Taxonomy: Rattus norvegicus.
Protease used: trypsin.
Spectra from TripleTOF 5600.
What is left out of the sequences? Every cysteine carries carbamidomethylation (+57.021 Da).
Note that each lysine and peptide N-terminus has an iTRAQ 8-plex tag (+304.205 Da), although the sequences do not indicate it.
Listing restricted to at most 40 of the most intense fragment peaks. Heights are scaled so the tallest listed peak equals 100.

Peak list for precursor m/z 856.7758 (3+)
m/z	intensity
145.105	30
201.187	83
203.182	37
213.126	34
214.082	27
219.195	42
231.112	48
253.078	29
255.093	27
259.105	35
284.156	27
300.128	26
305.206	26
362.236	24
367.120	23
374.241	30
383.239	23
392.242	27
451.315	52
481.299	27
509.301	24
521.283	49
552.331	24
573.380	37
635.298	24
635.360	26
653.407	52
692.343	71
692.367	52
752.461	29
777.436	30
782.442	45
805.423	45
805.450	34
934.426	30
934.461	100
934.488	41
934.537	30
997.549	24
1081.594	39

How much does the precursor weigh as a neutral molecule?
The expression (m/z − 1.00728) × 3 evaluates to 2567.306 Da.

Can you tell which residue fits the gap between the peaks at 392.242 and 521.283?
Gap 129.041: glutamate (E), residue mass 129.043.

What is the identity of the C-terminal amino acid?
K = lysine.

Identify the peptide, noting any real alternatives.
SENGLEFTSSGSANTETTK
Estimated confidence: 99%

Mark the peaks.
mz,ion
692.343,b4
451.315,y1
653.407,y3
521.283,b2
805.423,b5
782.442,y4
934.488,b6
777.436,a5
392.242,b1
997.549,y6

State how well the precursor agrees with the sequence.
Theory gives m/z 856.7677; the error is then +9.5 ppm.